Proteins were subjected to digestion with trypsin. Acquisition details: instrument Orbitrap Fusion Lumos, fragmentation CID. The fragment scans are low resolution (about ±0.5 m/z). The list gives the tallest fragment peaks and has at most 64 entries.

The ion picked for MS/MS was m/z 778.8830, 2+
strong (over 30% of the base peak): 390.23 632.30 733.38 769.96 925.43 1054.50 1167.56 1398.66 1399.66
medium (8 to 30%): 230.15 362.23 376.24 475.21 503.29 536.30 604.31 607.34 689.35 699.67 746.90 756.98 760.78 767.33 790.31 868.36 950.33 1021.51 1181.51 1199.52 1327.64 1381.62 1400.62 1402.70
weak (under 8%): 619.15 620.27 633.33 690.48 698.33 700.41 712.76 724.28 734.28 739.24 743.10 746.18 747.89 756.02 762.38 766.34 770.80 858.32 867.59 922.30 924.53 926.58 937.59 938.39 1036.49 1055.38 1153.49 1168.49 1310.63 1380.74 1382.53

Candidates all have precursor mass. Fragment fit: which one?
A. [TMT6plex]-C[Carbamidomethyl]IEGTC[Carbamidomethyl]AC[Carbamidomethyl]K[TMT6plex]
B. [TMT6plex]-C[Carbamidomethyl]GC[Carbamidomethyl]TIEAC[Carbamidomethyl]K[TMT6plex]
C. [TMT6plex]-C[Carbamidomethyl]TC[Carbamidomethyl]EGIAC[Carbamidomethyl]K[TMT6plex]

Selected: A, [TMT6plex]-C[Carbamidomethyl]IEGTC[Carbamidomethyl]AC[Carbamidomethyl]K[TMT6plex]. The b and y ion matches total 16 for A, 8 for B and 8 for C.

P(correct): 99%
Annotated peaks: 362.23 is a1, 376.24 is y1, 390.23 is b1, 475.21 is a2, 503.29 is b2, 536.30 is y2, 604.31 is a3, 607.34 is y3, 632.30 is b3, 633.33 is b3 isotope, 689.35 is b4, 690.48 is b4 isotope, 762.38 is a5, 767.33 is y4, 769.96 is p-H2O 2+, 790.31 is b5, 868.36 is y5, 925.43 is y6, 926.58 is y6 isotope, 950.33 is b6, 1021.51 is b7, 1036.49 is y7-H2O, 1054.50 is y7, 1055.38 is y7 isotope, 1153.49 is a8, 1167.56 is y8, 1168.49 is y8 isotope, 1181.51 is b8